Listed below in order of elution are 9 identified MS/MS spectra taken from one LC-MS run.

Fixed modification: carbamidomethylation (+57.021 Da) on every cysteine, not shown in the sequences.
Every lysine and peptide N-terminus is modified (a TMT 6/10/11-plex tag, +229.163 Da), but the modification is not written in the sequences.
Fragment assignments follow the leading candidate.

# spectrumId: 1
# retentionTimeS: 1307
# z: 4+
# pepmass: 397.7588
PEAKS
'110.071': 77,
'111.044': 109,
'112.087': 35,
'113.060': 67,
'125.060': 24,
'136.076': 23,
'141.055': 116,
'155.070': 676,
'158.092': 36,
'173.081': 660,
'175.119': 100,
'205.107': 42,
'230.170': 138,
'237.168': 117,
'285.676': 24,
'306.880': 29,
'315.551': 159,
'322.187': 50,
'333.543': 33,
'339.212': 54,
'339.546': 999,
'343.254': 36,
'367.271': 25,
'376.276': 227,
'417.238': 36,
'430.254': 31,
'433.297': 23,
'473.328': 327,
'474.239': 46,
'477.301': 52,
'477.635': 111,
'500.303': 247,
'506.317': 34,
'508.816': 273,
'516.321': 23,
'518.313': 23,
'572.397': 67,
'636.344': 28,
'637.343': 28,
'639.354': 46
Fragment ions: 339.55: b5 3+, 473.33: y2, 508.82: b5 2+, 500.30: b5-NH3 2+, 376.28: y1, 230.17: intact tag, 237.17: y2 2+, 572.40: y3, 112.09: imm(R-NH3)
Putative peptide: RKGTDVPK
Certainty: probable

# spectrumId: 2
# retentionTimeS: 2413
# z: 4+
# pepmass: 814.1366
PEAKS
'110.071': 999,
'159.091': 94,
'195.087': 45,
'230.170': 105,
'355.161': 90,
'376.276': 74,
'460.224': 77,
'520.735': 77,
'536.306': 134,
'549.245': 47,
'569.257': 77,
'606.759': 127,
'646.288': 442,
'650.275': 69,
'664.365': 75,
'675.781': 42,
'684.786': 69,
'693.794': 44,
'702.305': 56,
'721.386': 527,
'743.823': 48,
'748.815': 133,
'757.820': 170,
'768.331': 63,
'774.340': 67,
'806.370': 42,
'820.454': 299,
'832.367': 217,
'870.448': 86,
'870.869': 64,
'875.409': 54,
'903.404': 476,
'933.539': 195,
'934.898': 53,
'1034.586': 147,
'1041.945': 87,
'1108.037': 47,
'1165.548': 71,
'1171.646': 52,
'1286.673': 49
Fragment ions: 110.07: imm(H), 721.39: y4, 903.40: b6, 646.29: b4, 820.45: y5, 832.37: b5, 933.54: y6, 757.82: b12 2+, 1034.59: y7, 536.31: y2, 748.82: b12-H2O 2+, 606.76: b9 2+, 230.17: intact tag, 159.09: imm(W), 355.16: int(QPE), 1041.95: b17 2+, 870.45: y13 2+, 460.22: b2, 569.26: int(PEQVD), 520.74: b7 2+, 664.37: y3, 376.28: y1, 650.28: b10 2+, 684.79: b11-H2O 2+, 774.34: b19 3+, 870.87: b14 2+, 875.41: a6, 934.90: b15 2+, 1171.65: y8, 1286.67: y9, 549.25: b8 2+, 195.09: int(HG), 693.79: b11 2+
Putative peptide: DDADWAHGDSSQPEQVDHTLVGQCK
Certainty: confident

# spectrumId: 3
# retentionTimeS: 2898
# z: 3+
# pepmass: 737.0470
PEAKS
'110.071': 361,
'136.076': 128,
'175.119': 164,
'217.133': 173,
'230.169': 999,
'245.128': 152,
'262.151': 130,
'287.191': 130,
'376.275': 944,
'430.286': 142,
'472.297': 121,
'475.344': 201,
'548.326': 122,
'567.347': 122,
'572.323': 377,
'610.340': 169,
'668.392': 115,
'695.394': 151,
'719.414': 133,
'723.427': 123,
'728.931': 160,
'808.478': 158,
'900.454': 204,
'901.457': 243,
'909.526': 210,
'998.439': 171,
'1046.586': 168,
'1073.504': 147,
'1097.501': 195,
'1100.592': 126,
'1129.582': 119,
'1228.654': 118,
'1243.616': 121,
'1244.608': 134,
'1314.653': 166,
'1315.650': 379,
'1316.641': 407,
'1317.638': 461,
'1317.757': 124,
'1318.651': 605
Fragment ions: 230.17: intact tag, 110.07: imm(H), 900.45: b6, 610.34: y5, 175.12: y1, 723.43: y6, 472.30: b2
Putative peptide: IEPDSESQEEIIHNIAR
Certainty: probable

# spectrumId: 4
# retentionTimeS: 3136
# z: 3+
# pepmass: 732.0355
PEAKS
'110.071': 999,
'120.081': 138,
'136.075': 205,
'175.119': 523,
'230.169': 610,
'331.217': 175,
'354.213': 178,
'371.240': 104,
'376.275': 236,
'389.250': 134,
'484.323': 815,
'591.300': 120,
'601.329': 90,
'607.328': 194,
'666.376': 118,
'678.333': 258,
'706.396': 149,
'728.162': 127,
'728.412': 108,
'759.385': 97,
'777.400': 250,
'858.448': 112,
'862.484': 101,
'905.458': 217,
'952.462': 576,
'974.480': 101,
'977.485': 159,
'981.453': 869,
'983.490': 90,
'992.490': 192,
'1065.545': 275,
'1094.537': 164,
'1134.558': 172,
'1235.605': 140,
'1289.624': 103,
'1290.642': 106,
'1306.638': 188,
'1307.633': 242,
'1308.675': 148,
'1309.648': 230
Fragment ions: 110.07: imm(H), 230.17: intact tag, 952.46: y8, 175.12: y1, 1065.55: y9, 678.33: b4, 777.40: b5, 905.46: b6, 136.08: imm(Y), 992.49: b7, 591.30: b3, 1289.62: y11, 974.48: b7-H2O, 759.39: b5-H2O
Putative peptide: MTESVQSHIGSLNWGYR
Certainty: confident

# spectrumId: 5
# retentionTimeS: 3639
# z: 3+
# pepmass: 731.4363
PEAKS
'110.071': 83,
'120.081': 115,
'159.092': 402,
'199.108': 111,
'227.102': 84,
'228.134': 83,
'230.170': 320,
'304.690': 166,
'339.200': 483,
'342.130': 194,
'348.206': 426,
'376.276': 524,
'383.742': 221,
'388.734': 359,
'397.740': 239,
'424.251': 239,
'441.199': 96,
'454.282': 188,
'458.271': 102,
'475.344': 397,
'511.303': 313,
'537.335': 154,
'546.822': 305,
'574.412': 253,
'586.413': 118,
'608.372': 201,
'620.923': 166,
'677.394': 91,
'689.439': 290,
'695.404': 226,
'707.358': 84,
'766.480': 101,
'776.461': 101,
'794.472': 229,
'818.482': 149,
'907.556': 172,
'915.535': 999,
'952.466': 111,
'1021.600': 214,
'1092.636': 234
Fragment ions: 376.28: y1, 230.17: intact tag, 620.92: y7 2+, 586.41: y3, 120.08: imm(F), 952.47: b6
Putative peptide: FEFSPDPSKIPIK
Certainty: probable
Probably co-isolated: GHIASVLNAWPEDVVK [z=3] - 424.25: b2, 475.34: y2, 537.34: b3, 574.41: y3, 608.37: b4, 689.44: y4, 695.40: b5, 794.47: b6, 818.48: y5, 907.56: b7, 915.54: y6, 1021.60: b8, 1092.64: b9

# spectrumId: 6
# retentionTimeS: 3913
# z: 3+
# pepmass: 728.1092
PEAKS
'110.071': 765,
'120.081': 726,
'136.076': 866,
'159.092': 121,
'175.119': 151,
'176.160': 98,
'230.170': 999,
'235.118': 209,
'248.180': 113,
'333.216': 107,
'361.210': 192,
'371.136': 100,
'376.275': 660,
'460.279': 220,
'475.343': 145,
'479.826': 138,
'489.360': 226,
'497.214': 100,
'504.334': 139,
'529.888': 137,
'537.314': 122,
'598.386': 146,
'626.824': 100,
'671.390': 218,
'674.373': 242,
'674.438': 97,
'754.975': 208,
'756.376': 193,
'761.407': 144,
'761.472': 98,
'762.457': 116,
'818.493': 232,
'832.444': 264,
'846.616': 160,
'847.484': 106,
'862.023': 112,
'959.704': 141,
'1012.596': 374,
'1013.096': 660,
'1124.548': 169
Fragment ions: 230.17: intact tag, 136.08: imm(Y), 376.28: y1, 832.44: b6, 674.37: b4, 489.36: y2, 460.28: b2, 754.98: y9 2+, 361.21: b1, 1124.55: b8, 846.62: y3, 761.41: b5, 959.70: y4, 529.89: y5 2+, 862.02: y11 2+, 333.22: a1, 847.48: b11 2+
Putative peptide: MVVDSAYEVIKLK
Certainty: confident

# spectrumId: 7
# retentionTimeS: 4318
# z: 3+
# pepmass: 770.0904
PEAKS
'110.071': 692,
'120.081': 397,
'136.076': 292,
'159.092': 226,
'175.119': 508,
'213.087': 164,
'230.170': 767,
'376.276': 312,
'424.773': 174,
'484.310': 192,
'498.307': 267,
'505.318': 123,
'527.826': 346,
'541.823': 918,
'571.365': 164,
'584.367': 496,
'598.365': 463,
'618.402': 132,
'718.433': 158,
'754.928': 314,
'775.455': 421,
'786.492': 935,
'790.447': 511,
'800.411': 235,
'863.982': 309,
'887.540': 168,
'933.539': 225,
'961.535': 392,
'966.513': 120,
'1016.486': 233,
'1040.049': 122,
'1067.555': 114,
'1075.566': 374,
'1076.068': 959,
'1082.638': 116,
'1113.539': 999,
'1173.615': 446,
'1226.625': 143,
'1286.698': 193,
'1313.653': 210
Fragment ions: 1113.54: y9, 541.82: b5 2+, 230.17: intact tag, 790.45: b10 2+, 175.12: y1, 598.37: b6 2+, 120.08: imm(F), 754.93: b9 2+, 863.98: b11 2+, 136.08: imm(Y), 498.31: b4 2+, 800.41: y6, 1016.49: y8, 1313.65: y11, 424.77: b3 2+, 1226.63: y10, 966.51: y14 2+, 1082.64: b5
Putative peptide: FNKFSLPSEAFYMIR
Certainty: confident

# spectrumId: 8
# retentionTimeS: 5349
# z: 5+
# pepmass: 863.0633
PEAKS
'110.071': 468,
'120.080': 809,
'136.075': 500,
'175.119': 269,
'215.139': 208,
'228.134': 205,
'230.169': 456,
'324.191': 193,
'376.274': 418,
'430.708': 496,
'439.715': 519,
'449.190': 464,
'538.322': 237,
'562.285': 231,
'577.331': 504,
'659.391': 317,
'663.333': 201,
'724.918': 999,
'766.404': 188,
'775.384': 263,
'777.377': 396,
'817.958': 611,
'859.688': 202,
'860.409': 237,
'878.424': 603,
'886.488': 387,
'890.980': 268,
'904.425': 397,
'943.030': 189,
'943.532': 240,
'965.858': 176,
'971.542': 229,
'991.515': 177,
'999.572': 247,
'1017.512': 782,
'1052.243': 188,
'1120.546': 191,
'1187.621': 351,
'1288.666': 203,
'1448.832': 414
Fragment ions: 724.92: y9 2+, 120.08: imm(F), 817.96: y10 2+, 878.42: b6, 136.08: imm(Y), 110.07: imm(H), 230.17: intact tag, 376.27: y1, 1448.83: y9, 777.38: b5, 886.49: y11 2+, 659.39: y4, 999.57: y13 2+, 943.53: y12 2+ M+1, 860.41: b6-H2O, 562.29: b3, 215.14: int(TL), 228.13: int(LN), 663.33: b4, 1120.55: b8, 943.03: y12 2+, 991.52: b7
Putative peptide: TACTNTLEALNLDYLDLYLIHWPMGFKPGEK
Certainty: probable

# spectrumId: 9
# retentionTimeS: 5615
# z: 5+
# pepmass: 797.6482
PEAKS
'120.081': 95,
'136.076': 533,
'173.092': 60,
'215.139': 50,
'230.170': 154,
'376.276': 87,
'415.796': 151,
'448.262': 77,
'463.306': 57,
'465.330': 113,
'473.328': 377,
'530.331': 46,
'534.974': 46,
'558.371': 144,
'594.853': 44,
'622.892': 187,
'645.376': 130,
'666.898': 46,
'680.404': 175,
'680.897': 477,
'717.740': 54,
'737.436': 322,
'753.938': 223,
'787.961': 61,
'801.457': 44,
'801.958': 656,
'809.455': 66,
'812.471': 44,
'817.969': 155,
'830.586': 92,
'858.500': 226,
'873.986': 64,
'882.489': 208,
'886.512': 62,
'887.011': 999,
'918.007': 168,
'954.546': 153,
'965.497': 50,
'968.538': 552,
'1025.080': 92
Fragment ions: 887.01: b13 2+, 801.96: b11 2+, 968.54: b14 2+, 136.08: imm(Y), 680.90: b9 2+, 473.33: y2, 737.44: b10 2+, 858.50: b12 2+, 753.94: y8 2+, 882.49: y10 2+, 622.89: y6 2+, 680.40: y7 2+, 918.01: y11 2+, 817.97: y9 2+, 230.17: intact tag, 415.80: y3 2+, 558.37: y5 2+, 645.38: b8 2+, 465.33: y4 2+, 120.08: imm(F), 830.59: y3, 1025.08: b15 2+, 376.28: y1, 809.46: y9-NH3 2+, 173.09: int(TA), 215.14: int(TL), 530.33: b6 2+, 594.85: b7 2+
Putative peptide: NGSTLKETAIELGYLTAEQFDEWVKPK
Certainty: confident

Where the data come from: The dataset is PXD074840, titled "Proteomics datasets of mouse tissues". In terms of species, the sample is from Mus musculus. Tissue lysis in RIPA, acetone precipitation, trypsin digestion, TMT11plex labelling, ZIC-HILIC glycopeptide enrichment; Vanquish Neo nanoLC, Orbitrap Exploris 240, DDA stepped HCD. Conditions of this sample: strain: C57BL/6N; sex: male and female mixed in TMT set. Digestion: trypsin. The instrument was Orbitrap Exploris 240, and the fragmentation method was HCD.